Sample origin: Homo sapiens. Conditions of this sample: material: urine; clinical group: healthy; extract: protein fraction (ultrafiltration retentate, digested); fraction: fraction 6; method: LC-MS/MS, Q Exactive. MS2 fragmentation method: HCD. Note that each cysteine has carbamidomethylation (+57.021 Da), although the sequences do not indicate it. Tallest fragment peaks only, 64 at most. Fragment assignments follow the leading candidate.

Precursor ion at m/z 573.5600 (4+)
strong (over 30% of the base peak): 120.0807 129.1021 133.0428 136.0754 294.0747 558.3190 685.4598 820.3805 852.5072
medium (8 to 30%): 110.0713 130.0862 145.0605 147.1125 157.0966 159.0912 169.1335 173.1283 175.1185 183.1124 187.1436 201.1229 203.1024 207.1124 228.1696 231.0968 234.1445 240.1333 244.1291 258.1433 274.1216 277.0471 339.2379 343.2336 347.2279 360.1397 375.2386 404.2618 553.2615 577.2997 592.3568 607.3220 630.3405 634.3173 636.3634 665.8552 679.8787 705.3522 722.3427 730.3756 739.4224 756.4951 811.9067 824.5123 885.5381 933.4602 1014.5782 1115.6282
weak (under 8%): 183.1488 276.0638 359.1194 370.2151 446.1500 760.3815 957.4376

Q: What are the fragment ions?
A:
147.11 y1
234.14 y2
347.23 y3
685.46 y6
343.23 y6 2+
756.50 y7
885.54 y8
1014.58 y9
1115.63 y10
558.32 y10 2+
636.36 y12 2+
679.88 y13 2+
228.17 b2
375.24 b3
577.30 b5
634.32 b6
705.35 b7
820.38 b8
933.46 b9
129.10 y1-H2O
130.09 y1-NH3
240.13 internal LSG-H2O
244.13 internal SGV
258.14 internal LSG
339.24 internal PLK
359.12 internal N[Deamidated]GAD
360.14 internal TEE
120.08 imm(F)

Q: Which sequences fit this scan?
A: KVFSN[Deamidated]GADLSGVTEEAPLKLSK
Certainty: 99%